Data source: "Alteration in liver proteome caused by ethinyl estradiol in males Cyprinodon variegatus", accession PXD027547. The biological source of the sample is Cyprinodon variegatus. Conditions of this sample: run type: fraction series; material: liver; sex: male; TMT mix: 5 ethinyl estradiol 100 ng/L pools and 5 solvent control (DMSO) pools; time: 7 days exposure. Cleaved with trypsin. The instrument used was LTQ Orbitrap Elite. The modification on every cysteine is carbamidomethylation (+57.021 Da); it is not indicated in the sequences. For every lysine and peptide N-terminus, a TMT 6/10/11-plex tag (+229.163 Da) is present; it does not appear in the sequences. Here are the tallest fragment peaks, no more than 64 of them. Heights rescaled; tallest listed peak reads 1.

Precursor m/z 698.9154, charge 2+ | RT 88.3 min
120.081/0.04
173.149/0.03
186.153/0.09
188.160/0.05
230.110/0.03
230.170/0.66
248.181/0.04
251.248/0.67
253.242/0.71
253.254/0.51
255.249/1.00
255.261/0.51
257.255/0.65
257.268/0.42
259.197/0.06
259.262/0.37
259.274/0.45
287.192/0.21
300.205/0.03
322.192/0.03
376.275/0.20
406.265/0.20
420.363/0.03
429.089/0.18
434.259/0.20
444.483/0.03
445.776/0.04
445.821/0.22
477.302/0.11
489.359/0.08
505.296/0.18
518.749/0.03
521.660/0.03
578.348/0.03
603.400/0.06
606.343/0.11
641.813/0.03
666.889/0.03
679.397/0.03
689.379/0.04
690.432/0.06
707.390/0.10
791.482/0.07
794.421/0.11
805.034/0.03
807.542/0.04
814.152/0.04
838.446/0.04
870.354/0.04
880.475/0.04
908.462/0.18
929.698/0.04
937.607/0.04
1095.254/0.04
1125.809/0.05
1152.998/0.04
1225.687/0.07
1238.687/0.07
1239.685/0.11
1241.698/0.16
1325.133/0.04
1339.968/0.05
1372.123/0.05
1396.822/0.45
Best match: GFATTSNLK
Est. probability: 99%
Mods: only the fixed ones
Formula: C57[13C]8H107N13[15N]2O18
Monoisotopic mass: 1395.8128 Da
Precursor mass error: +2.5 ppm
Matched intensity: 31%
Cleavages seen: 8 of 8
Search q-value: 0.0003
Protein: Si:ch211-198a12.6 (A0A3Q2D0H5)
Species: Cyprinodon variegatus
Assigned peaks:
120.081 imm(F)
230.170 intact tag
259.197 a1
287.192 b1
376.275 y1
406.265 a2
434.259 b2
477.302 a3
489.359 y2
505.296 b3
578.348 a4
603.400 y3
606.343 b4
679.397 a5
689.379 b5-H2O
690.432 y4
707.390 b5
791.482 y5
794.421 b6
880.475 a7
908.462 b7
1396.822 precursor